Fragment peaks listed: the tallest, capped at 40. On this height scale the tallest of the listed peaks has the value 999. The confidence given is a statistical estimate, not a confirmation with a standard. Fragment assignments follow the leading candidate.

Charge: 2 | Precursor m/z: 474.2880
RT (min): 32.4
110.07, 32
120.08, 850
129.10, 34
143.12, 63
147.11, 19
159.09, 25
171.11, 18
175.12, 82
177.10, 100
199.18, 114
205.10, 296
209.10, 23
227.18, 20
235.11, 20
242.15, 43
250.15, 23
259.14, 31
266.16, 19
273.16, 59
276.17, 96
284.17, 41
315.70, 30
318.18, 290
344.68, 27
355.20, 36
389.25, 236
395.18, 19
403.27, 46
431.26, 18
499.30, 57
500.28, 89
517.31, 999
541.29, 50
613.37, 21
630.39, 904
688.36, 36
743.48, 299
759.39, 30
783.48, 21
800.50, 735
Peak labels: 517.31 y4; 630.39 y5; 120.08 imm. F; 800.50 y7; 743.48 y6; 205.10 b2; 318.18 b3; 389.25 y3; 199.18 LI-CO internal; 177.10 a2; 276.17 y2; 500.28 y4-NH3; 175.12 y1; 143.12 GL-CO internal; 499.30 y4-H2O; 403.27 a4; 242.15 IQ internal; 259.14 y2-NH3; 315.70 y5++; 250.15 y4-H2O++; 783.48 y7-NH3; 227.18 LI internal; 171.11 GL internal; 431.26 b4
Possible sequences:
1. FGLIQITR: 0.99
Molecular formula: C44H74N12O11 | Precursor mass error: +1.5 ppm | Intensity explained: 92% | Protein match: Ribonuclease, Rne/Rng family (Celly_1029, F0RE96) | Location: 403-410 | Species: Cellulophaga lytica | Stretches of unproven order: none

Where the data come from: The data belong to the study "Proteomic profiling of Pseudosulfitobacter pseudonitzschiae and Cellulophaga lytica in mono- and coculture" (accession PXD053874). Species in the dataset: Cellulophaga lytica and Pseudosulfitobacter pseudonitzschiae. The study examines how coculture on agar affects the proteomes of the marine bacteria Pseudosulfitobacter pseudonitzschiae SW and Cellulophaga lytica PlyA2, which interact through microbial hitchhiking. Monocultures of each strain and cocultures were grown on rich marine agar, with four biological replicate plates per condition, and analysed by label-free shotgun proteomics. Recorded for this sample: material: cells from agar colonies; medium: RMAR agar (1.2% agar). For digestion, trypsin was used. Spectra were acquired by HCD fragmentation; the instrument was Orbitrap Exploris 480.